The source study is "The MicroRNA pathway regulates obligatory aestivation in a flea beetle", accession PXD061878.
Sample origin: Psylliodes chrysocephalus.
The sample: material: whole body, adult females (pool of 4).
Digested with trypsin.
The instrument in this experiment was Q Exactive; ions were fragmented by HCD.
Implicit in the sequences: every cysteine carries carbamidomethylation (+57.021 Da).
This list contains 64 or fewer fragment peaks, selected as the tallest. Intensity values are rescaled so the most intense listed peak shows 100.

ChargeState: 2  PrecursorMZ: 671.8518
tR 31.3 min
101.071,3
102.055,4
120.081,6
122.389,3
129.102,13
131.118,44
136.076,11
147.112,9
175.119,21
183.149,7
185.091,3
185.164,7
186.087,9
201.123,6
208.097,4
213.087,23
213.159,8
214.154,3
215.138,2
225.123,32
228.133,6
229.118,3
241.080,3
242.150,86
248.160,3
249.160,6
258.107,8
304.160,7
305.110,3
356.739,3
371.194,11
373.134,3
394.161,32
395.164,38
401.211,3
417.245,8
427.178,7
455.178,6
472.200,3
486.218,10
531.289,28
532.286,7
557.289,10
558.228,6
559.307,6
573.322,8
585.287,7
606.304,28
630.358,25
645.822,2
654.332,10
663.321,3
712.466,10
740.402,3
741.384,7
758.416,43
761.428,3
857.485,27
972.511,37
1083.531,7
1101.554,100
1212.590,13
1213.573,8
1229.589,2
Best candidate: LQEDVQVNLER
Conf.: firm, 99%
Alternative assignments: none found
PTMs: none | Molecular formula: C56H95N17O21 | Precursor mass error: +0.2 ppm | Explained intensity: 61% | Cleavages seen: 9 of 10 | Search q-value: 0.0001 | Protein's organism: Psylliodes chrysocephalus | Measured neutral mass: 1341.689 Da
Peak labels:
| m/z | ion |
|---|---|
| 101.071 | imm Q |
| 102.055 | imm E |
| 175.119 | y1 |
| 214.154 | a2 |
| 225.123 | b2-NH3 |
| 228.133 | int. VQ |
| 242.150 | b2 |
| 258.107 | int. QE |
| 304.160 | y2 |
| 371.194 | b3 |
| 373.134 | int. QED |
| 417.245 | y3 |
| 472.200 | int. QEDV |
| 486.218 | b4 |
| 531.289 | y4 |
| 557.289 | a5 |
| 585.287 | b5 |
| 606.304 | y10-H2O++ |
| 630.358 | y5 |
| 740.402 | y6-H2O |
| 741.384 | y6-NH3 |
| 758.416 | y6 |
| 857.485 | y7 |
| 972.511 | y8 |
| 1101.554 | y9 |
| 1212.590 | y10-NH3 |